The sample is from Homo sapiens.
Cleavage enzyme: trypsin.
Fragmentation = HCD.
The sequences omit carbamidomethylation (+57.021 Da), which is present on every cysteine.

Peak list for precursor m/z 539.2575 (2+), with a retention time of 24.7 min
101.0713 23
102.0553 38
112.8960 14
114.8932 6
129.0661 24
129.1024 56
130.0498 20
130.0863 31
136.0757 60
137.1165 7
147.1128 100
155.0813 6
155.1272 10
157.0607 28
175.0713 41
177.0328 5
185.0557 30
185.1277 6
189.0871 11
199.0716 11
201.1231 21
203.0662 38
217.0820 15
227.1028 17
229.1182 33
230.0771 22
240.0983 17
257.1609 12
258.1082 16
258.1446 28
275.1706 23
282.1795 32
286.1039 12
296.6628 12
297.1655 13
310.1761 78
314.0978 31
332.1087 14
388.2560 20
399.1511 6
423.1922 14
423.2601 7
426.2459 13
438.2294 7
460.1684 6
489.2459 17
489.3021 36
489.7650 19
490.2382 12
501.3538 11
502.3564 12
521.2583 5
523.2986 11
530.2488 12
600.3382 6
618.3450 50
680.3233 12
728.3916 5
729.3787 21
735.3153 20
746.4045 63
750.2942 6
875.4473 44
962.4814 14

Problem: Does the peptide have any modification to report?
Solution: Yes: deamidation on N1.

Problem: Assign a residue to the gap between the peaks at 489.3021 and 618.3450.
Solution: The step is 129.0429; glutamate (E) has residue mass 129.0426 and matches it.

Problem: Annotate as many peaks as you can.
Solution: 147.1128 is y_1 | 275.1706 is y_2 | 388.2560 is y_3 | 489.3021 is y_4 | 618.3450 is y_5 | 746.4045 is y_6 | 875.4473 is y_7 | 438.2294 is y_7++ | 962.4814 is y_8 | 203.0662 is b_2 | 332.1087 is b_3 | 460.1684 is b_4 | 129.1024 is y_1-H2O | 130.0863 is y_1-NH3 | 257.1609 is y_2-H2O | 258.1446 is y_2-NH3 | 600.3382 is y_5-H2O | 728.3916 is y_6-H2O | 729.3787 is y_6-NH3 | 185.0557 is b_2-H2O | 314.0978 is b_3-H2O | 175.0713 is a_2 | 530.2488 is precursor-H2O++ | 189.0871 is SE-CO internal | 199.0716 is SE-H2O internal | 217.0820 is SE internal | 240.0983 is EQ-H2O internal | 258.1082 is EQ internal | 101.0713 is imm. Q | 102.0553 is imm. E

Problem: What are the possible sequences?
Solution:
#1 N(+0.98)SEQETLQK [confident, 99%]

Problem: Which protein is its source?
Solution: NBAS subunit of NRZ tethering complex (NBAS, A2RRP1), residues 1978 to 1986.

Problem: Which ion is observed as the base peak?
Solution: The ion y_1 gives the peak at m/z 147.1128; it corresponds to the last residue (K), charge 1+.

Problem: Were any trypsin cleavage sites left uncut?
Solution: No missed sites.